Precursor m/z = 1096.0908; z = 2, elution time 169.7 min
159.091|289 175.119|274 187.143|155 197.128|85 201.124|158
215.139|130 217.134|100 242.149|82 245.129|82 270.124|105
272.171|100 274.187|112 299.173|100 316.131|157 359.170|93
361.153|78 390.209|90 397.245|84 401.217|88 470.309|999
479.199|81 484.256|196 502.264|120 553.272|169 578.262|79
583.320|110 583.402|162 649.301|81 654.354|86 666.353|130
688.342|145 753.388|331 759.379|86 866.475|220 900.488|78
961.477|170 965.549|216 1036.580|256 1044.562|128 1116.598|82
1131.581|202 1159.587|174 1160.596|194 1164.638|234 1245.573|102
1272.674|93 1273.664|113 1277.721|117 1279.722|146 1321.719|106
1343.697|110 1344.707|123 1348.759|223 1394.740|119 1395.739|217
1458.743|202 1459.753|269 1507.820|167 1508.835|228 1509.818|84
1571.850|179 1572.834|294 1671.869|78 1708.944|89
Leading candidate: DLEVYLQTLLTTFPDVAPR (90%)
Modified residues: none
Monoisotopic mass: 2190.1572 Da
Precursor error: +4.5 ppm
Bond coverage: 6 of 18
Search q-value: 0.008
Source protein: Nischarin (Nisch, Q80TM9)
Protein's organism: Mus musculus
Neutral mass: 2190.167 Da
Order taken from the database: D1-Y5, L6-L9, T11-F13, P14-A17
Explained peaks: 175.12 y1, 1571.85 y14, 201.12 a2, 502.26 y9 2+, 272.17 y2, 1272.67 b11-NH3, 654.35 y6, 1116.60 y10

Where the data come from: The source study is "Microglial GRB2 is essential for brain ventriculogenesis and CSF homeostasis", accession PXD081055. This sample is of Mus musculus origin. Experimental condition: material: whole brain; genotype: wild type (Grb2 fl/fl control). Proteolytic enzyme: trypsin. MS2 spectra: HCD, acquired on Q Exactive Plus.